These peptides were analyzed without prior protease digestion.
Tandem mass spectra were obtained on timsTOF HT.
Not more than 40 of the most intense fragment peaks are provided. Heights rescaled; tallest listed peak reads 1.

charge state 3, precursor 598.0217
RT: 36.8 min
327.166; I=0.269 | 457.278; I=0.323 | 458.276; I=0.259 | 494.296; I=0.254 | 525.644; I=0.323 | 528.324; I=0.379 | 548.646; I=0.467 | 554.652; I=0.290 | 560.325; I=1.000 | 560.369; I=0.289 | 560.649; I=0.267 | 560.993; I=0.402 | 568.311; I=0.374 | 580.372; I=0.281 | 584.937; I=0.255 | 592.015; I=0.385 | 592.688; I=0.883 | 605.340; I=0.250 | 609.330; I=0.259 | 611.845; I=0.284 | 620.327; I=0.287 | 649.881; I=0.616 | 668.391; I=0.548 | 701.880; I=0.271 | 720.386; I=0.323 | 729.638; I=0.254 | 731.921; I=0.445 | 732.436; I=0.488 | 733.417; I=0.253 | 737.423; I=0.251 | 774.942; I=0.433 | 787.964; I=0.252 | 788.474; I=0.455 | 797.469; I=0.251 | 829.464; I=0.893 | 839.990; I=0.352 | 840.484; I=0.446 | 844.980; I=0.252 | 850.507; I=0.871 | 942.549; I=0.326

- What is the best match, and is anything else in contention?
  LSQKLQMILKDYAKL
Conf.: near certain

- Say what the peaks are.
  [(457.278, "b4"), (494.296, "y4"), (528.324, "b9++"), (560.325, "y14+++"), (592.015, "parent-H2O+++"), (609.330, "y5"), (611.845, "y10++"), (649.881, "b11++"), (668.391, "y11++"), (732.436, "y12++"), (737.423, "y6"), (787.964, "y13-NH3++"), (829.464, "b7"), (839.990, "y14++"), (850.507, "y7"), (942.549, "b8")]